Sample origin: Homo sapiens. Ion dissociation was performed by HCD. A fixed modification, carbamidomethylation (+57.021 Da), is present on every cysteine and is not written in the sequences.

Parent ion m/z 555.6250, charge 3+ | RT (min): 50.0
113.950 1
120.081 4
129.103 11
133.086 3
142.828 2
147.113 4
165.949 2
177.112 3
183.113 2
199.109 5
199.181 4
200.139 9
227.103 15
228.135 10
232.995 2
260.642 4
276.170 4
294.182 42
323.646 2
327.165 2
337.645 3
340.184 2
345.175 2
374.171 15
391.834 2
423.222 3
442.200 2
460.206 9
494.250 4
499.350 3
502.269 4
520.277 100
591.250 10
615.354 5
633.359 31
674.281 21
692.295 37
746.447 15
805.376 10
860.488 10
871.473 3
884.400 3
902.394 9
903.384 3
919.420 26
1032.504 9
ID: KSEDMTLNILPEFK [0.99]
PTMs: none
Formula: C74H121N17O24S
Theoretical neutral mass: 1663.8491 Da
Error: +2.4 ppm
Cleavages seen: 11 of 13
Taxon: Homo sapiens
Order taken from the database: K1-E3
Peaks accounted for: 120.081 = immonium F; 129.103 = y1-H2O; 147.113 = y1; 199.109 = b2-NH3; 200.139 = LN-CO internal; 227.103 = PE internal; 228.135 = LN internal; 260.642 = y4 2+; 276.170 = y2-H2O; 294.182 = y2; 327.165 = b3-H2O; 337.645 = b6-H2O 2+; 345.175 = b3; 374.171 = PEF internal; 423.222 = y3; 460.206 = b4; 502.269 = y4-H2O; 520.277 = y4; 591.250 = b5; 615.354 = y5-H2O; 633.359 = y5; 674.281 = b6-H2O; 692.295 = b6; 746.447 = y6; 805.376 = b7; 860.488 = y7; 902.394 = b8-NH3; 919.420 = b8; 1032.504 = b9